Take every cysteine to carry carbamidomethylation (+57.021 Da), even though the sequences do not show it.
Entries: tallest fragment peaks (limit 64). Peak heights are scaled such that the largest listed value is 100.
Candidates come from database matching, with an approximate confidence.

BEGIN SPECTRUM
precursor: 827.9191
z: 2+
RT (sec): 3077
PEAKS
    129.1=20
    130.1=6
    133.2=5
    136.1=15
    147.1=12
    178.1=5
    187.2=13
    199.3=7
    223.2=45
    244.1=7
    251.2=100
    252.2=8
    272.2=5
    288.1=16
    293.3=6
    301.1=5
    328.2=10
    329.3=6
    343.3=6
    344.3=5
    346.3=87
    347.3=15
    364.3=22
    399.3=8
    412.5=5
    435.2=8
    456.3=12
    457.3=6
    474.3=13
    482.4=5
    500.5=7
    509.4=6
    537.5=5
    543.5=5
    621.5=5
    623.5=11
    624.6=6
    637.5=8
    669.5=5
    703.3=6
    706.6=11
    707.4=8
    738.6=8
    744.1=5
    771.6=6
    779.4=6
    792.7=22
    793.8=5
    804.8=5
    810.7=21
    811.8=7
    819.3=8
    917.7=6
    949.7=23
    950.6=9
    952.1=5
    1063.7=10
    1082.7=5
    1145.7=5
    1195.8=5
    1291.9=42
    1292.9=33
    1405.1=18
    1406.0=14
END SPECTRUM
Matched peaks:
147.1 → y1
623.5 → y5
738.6 → y6
949.7 → y8
1063.7 → y9
1291.9 → y11
1405.1 → y12
703.3 → y12++
251.2 → b2
364.3 → b3
706.6 → b6
917.7 → b8
637.5 → y11-H2O++
346.3 → b3-H2O
223.2 → a2
819.3 → precursor-H2O++
624.6 → y5 isotope
950.6 → y8 isotope
1292.9 → y11 isotope
1406.0 → y12 isotope
Peptide call: HLLPMNPNDESLFK (prob. 99%)
Calculated mass: 1653.8185 Da; Share of listed intensity explained: 57%; Precursor neutral mass: 1653.824 Da; Residues whose order the peaks leave open: H1-L2, P4-M5, P7-N8, E10-F13

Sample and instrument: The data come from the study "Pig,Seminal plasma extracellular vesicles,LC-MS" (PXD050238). The biological source of the sample is Sus scrofa domesticus. The sample: strain: Yorkshire; material: seminal plasma extracellular vesicles; extract: ultracentrifugation-isolated vesicles, urea lysis, FASP trypsin digest. The protease used was trypsin. Instrument and fragmentation method: Orbitrap Fusion, HCD. Fragment m/z values are accurate only to about 0.5.